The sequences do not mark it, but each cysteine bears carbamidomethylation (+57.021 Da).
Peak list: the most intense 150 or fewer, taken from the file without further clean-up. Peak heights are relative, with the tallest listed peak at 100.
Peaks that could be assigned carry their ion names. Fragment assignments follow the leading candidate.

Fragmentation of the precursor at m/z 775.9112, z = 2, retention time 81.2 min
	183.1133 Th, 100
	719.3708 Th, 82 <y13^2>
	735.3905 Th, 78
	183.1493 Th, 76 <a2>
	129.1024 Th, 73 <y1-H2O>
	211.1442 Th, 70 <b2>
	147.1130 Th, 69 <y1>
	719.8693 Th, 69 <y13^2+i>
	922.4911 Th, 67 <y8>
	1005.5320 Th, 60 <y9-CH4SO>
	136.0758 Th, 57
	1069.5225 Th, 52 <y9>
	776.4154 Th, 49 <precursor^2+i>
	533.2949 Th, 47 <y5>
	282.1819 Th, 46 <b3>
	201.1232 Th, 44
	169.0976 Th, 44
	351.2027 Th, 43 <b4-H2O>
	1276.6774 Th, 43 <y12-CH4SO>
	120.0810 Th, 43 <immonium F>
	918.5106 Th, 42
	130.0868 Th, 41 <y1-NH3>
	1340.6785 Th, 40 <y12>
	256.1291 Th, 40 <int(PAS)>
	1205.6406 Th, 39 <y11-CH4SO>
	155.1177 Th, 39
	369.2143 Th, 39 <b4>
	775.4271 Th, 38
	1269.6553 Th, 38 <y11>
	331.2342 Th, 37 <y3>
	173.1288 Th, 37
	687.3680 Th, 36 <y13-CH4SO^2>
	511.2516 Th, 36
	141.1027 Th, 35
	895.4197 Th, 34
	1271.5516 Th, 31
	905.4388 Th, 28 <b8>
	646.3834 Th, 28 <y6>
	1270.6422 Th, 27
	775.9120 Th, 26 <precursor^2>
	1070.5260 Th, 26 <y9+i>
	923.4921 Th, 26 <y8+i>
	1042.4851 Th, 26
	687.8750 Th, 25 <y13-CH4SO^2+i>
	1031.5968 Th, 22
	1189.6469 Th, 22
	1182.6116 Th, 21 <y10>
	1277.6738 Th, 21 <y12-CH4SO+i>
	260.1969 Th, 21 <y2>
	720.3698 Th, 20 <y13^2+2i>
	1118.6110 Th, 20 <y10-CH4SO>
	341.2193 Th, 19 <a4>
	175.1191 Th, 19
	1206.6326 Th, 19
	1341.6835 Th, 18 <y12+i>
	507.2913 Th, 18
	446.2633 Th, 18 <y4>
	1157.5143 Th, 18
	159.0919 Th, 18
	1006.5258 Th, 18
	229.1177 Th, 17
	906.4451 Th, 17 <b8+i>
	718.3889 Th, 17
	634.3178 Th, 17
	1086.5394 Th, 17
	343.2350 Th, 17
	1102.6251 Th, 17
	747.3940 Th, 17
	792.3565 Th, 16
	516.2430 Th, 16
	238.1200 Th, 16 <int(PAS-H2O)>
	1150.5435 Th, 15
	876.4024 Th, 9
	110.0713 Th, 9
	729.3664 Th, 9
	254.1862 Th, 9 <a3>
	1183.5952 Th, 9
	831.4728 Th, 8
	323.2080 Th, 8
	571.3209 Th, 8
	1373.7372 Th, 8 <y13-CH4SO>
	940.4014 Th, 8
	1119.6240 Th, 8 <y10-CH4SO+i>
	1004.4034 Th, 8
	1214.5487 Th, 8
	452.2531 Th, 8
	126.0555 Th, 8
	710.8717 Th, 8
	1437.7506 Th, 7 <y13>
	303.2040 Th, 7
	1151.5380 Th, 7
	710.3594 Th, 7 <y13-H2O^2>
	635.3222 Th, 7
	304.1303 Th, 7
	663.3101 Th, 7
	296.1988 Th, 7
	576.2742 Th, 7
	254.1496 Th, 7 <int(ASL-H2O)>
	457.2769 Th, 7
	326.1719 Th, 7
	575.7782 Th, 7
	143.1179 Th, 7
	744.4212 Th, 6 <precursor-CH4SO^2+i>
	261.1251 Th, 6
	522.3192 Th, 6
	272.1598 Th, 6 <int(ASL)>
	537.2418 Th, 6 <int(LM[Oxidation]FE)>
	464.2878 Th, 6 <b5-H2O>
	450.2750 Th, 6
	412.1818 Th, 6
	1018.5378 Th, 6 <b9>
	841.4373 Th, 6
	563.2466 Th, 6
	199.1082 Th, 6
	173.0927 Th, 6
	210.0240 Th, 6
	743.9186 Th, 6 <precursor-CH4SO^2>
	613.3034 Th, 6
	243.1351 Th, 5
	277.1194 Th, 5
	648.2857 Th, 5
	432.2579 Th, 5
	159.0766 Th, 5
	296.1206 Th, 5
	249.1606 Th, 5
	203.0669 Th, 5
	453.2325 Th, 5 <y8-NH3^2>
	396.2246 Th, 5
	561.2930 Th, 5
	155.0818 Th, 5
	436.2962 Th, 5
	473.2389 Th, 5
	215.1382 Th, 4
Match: LPASLM[Oxidation]FEISDALK
How sure: secure, 99%
Alternatives: none found
Elemental formula: C70H115N15O22S; Theoretical neutral mass: 1549.8062 Da; Mass error: +1.1 ppm; Bonds covered: 12 of 13; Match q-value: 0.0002; Source protein: Target of Nesh-SH3 (ABI3BP, Q7Z7G0); Protein positions: 287-300; Taxon: Homo sapiens; Order taken from the database: F7-E8

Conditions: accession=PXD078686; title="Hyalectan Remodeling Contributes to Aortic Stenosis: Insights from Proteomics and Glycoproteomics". This sample is of Homo sapiens origin. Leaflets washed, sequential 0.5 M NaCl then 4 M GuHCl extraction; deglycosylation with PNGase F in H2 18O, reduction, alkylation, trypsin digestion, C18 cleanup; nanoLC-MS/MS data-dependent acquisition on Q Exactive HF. Recorded for this sample: material: aortic valve leaflet; extract: 4 M guanidine hydrochloride extract (core matrisome), deglycosylated. Proteolysis: trypsin. Instrument and fragmentation method: Q Exactive HF, HCD.